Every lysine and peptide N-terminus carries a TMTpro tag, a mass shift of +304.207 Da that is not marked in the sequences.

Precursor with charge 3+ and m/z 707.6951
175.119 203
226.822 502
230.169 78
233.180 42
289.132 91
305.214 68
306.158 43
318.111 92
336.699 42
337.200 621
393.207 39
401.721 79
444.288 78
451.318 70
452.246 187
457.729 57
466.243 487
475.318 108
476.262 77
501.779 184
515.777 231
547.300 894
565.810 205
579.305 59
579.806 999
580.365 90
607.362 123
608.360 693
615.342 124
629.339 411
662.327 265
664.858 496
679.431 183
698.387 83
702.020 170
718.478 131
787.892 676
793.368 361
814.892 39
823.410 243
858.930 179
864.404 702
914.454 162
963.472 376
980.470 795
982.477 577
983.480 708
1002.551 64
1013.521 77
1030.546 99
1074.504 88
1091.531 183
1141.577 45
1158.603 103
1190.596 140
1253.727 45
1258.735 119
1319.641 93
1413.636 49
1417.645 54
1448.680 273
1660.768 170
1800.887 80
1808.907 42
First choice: RPDEEVQVAMDAAVMR (prob. 99%)
Calculated mass: 2120.0679 Da
Backbone bonds with an ion: 14 of 15
Order not shown by the fragments: P2-D3
Peak labels: 175.119: y1, 306.158: y2, 476.262: y4, 547.300: y5, 662.327: y6, 793.368: y7, 864.404: y8, 963.472: y9, 1091.531: y10, 1190.596: y11, 1319.641: y12, 1448.680: y13, 1660.768: y15, 337.200: b3++, 401.721: b4++, 466.243: b5++, 1030.546: b6, 515.777: b6++, 1158.603: b7, 579.806: b7++, 629.339: b8++, 664.858: b9++, 787.892: b11++, 823.410: b12++, 858.930: b13++, 289.132: y2-NH3, 1074.504: y10-NH3, 393.207: b4-NH3++, 914.454: b5-NH3, 457.729: b5-NH3++, 1013.521: b6-NH3, 1141.577: b7-NH3, 814.892: b12-NH3++, 1002.551: a6, 702.020: p-NH3+++, 318.111: internal AMD, 305.214: whole tag

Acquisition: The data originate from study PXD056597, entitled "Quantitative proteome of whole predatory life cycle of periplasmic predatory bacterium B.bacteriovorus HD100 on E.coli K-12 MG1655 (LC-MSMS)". The biological source of the sample is Bdellovibrio bacteriovorus HD100. The sample: strain: HD100 and K-12 MG1655; material: cell pellet; genotype: wild type; medium: Ca/HEPES buffer. The proteins had been digested by trypsin. The mass spectrometer was Orbitrap Fusion Lumos.